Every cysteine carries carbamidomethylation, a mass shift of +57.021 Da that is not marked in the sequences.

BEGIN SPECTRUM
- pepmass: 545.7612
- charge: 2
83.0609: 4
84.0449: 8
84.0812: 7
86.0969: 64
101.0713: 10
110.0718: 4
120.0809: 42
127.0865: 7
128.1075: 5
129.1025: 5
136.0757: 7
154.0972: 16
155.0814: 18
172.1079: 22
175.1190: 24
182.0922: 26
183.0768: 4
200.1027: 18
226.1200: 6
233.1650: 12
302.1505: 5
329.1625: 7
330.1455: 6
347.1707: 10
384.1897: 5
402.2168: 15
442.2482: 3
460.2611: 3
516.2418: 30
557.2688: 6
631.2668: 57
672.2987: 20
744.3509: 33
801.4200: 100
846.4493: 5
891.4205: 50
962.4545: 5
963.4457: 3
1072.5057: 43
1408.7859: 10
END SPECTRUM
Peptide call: QAFIDDPER [0.99]
Monoisotopic mass: 1089.5091 Da; Precursor mass error: -1.1 ppm; Explained intensity: 62%; Source protein: Glucose-6-phosphate isomerase (pgi, Q9HV67); Position in protein: 33-41; Residues the ladder does not order: D6-E8
Interpreted peaks: 84.04 = Imm-E-18 | 86.10 = Imm-L/I | 101.07 = a1 | 120.08 = Imm-F | 172.11 = a2 | 175.12 = y1 | 182.09 = b2-18 | 183.08 = b2-17 | 200.10 = b2 | 329.16 = b3-18 | 330.15 = b3-17 | 347.17 = b3 | 384.19 = y3-17 | 442.25 = b4-18 | 516.24 = y4 | 557.27 = b5-18 | 631.27 = y5 | 672.30 = b6-18 | 744.35 = y6 | 891.42 = y7 | 962.45 = y8

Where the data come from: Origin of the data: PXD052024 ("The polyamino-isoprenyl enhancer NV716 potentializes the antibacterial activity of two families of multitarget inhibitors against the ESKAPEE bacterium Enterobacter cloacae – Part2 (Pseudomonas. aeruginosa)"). Organism: Pseudomonas aeruginosa BWHPSA046. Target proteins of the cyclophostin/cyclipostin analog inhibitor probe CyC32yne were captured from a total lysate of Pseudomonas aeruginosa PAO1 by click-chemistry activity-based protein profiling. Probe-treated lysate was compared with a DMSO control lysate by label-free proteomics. Experimental condition: strain: PAO1; material: total cell lysate; extract: streptavidin enrichment of desthiobiotin-clicked proteins. Proteins were proteolysed with trypsin. Mass spectrometer used: Q Exactive Plus. Charge deconvolution was applied to those fragments whose charge was readable.